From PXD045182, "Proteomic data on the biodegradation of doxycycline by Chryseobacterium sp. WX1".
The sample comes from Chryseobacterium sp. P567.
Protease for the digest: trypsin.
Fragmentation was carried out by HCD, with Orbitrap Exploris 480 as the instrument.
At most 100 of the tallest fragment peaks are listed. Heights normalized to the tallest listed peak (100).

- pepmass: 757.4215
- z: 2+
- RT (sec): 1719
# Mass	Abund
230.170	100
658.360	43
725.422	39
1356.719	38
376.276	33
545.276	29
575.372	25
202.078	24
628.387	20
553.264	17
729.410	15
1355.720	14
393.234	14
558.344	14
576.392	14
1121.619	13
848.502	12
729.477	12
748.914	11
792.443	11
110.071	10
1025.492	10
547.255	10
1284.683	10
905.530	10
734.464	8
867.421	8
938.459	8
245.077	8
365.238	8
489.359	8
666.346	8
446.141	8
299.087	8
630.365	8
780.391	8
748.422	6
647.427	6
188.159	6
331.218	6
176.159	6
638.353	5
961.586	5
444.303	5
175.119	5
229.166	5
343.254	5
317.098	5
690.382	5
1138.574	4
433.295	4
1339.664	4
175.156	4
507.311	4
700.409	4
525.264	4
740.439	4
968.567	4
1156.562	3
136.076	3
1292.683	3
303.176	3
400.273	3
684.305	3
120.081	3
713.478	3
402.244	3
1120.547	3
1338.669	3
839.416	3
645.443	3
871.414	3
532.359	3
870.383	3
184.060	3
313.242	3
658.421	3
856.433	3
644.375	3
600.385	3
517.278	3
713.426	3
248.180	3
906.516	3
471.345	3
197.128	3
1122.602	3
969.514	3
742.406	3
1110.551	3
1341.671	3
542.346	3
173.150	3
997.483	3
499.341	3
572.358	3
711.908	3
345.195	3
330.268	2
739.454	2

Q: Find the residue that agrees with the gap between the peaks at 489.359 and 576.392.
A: The interval measures 87.033 and matches serine (S), residue mass 87.032.

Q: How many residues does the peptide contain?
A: The peptide has 9 residues.

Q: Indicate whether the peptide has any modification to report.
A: Yes. Modification entry: a TMT 6/10/11-plex tag on the N-terminus, carbamidomethylation on C2 and a TMT 6/10/11-plex tag on K9.

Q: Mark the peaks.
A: y1 = 376.276 | y2 = 489.359 | y3 = 576.392 | y4 = 647.427 | y5 = 734.464 | y6 = 848.502 | y7 = 961.586 | y8 = 1121.619 | b1 = 393.234 | b2 = 553.264 | b3 = 666.346 | b4 = 780.391 | b5 = 867.421 | b6 = 938.459 | b7 = 1025.492 | b8 = 1138.574 | y2-H2O = 471.345 | a1 = 365.238 | a2 = 525.264 | a3 = 638.353 | precursor-H2O(2+) = 748.422 | precursor-NH3(2+) = 748.914 | immonium Y = 136.076 | whole tag = 230.170

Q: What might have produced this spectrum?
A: [TMT6plex]-YC[Carbamidomethyl]INSASLK[TMT6plex]
Probability correct: 90%
Next best: nothing close

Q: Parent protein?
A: Multifunctional fusion protein (msrB, A0A0N1KU59, Chryseobacterium indologenes), residues 341 to 349 (shared; other genes: 1).

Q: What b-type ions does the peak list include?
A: b1, b2, b3, b4, b5, b6, b7 and b8.